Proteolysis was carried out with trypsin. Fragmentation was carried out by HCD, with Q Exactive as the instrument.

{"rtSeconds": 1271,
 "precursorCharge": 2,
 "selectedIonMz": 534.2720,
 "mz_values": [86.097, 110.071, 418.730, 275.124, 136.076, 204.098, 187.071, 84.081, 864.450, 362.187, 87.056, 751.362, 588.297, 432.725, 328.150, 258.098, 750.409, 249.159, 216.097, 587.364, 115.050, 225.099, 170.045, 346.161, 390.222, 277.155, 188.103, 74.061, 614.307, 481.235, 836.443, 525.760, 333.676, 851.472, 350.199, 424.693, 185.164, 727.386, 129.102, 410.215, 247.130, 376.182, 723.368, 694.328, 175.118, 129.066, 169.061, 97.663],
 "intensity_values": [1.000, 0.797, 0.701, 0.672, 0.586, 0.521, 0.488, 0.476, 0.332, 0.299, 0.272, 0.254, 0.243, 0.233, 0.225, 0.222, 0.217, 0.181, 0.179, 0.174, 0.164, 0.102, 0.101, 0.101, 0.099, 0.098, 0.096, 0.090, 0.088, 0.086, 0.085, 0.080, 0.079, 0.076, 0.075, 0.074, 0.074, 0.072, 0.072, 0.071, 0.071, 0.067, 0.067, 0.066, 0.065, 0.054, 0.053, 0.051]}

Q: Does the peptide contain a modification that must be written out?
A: Yes, a diglycine remnant of ubiquitin on K4.

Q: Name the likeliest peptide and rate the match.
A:
  HHAK(+114.04)YLNA	0.99

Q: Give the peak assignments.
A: 86.097 Imm-L/I | 87.056 Imm-N | 110.071 Imm-H | 136.076 Imm-Y | 187.071 y2-NH3 | 204.098 y2 | 247.130 a2 | 249.159 int. YL-CO | 275.124 b2 | 277.155 int. YL | 328.150 b3-H2O | 346.161 b3 | 376.182 b5^2 | 432.725 b6^2 | 481.235 b7-NH3^2 | 525.760 prec-NH3^2 | 588.297 b4 | 614.307 int. HAK(+114.04)Y | 723.368 a5 | 751.362 b5 | 864.450 b6

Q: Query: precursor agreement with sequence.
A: The expected m/z is 534.2727, making the error -1.3 ppm.